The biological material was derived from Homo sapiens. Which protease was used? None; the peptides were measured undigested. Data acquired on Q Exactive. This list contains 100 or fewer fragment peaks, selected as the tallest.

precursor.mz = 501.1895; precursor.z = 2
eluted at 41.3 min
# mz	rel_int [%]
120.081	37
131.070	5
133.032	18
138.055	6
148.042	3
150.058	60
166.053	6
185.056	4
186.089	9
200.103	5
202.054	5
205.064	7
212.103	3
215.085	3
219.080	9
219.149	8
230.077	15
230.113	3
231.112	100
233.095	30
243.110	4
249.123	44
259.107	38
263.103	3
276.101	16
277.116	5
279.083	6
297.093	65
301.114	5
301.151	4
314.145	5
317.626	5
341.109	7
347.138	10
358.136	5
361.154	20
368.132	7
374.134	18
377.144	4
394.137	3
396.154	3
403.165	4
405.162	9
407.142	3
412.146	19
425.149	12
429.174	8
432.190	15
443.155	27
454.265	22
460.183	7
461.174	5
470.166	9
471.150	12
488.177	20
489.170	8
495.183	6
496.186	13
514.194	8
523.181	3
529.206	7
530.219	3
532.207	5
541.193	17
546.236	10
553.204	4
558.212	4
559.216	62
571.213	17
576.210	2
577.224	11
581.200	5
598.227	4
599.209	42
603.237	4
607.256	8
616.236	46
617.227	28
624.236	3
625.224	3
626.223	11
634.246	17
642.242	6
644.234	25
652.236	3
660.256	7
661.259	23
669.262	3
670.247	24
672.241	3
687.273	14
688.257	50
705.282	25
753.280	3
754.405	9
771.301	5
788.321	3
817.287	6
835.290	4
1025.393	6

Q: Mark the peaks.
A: 297.09 (y2), 559.22 (b5-H2O), 150.06 (y1), 688.26 (b7-NH3), 616.24 (b6-H2O), 249.12 (a2), 259.11 (b2-H2O), 120.08 (imm F), 233.10 (y2-CH4SO), 705.28 (b7), 661.26 (y7-CH4SO), 488.18 (b4-H2O), 361.15 (y4-CH4SO), 374.13 (b3-H2O), 634.25 (b6), 276.10 (int(GAM(ox))), 230.08 (int(DN)), 432.19 (y5-CH4SO), 687.27 (b7-H2O), 496.19 (y5), 425.15 (y4), 577.22 (b5), 347.14 (int(AGAM(ox))), 546.24 (y6-CH4SO), 219.08 (int(AM(ox))), 186.09 (int(NA)), 368.13 (y3), 279.08 (y2-H2O), 277.12 (b2), 301.11 (int(DNA)), 358.14 (int(DNAG)), 200.10 (int(AGA)), 314.15 (int(NAGA)), 377.14 (int(FDN)), 835.29 (b8-NH3), 243.11 (int(NAG)), 263.10 (int(FD)), 788.32 (b8-CH4SO), 407.14 (y4-H2O)

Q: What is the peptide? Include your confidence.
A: EFDNAGAM(ox)M
Conf.: firm

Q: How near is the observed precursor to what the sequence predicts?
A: Error +1.4 ppm vs. calculated m/z 501.1888.

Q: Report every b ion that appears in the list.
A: b2, b5, b6 and b7.